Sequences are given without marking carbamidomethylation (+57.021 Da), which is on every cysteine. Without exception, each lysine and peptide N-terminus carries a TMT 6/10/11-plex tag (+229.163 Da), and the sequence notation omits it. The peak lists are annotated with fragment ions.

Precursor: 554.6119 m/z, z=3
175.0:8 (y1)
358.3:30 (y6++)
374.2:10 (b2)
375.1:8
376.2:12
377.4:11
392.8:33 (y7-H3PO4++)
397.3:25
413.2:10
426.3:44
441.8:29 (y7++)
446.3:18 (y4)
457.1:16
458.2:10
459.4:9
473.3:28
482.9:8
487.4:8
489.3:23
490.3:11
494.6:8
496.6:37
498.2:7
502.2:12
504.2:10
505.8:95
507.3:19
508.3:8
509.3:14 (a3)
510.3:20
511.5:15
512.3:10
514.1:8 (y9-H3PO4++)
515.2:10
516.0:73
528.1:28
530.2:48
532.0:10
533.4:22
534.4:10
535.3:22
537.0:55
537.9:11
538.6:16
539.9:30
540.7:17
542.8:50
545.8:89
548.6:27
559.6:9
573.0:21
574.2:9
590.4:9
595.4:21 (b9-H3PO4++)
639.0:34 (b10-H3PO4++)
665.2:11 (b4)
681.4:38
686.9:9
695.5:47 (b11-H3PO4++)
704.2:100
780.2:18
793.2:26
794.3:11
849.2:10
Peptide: GSYQDS(+79.97)LRASIR - 0.98
Mods: phosphorylation on S6; Formula: C64[13C]4H114N20[15N]O25P; Calculated mass: 1660.8137 Da; Backbone bonds with an ion: 6 of 11; Protein match: Bile salt export pump (Abcb11, Q9QY30); Protein positions: 687-698; Precursor neutral mass: 1660.814 Da

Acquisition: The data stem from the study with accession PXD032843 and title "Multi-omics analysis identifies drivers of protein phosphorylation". Organism: Mus musculus. Sample details: strain: Collaborative Cross strains (mixed in multiplex); material: liver; treatment: fasted 6 hours; extract: Fe-NTA phosphopeptide enrichment; multiplexed samples: male and female mice of 58 Collaborative Cross strains plus pooled reference. Protease: trypsin. Fragmentation used: CID. The fragment scans are low resolution (about ±0.5 m/z).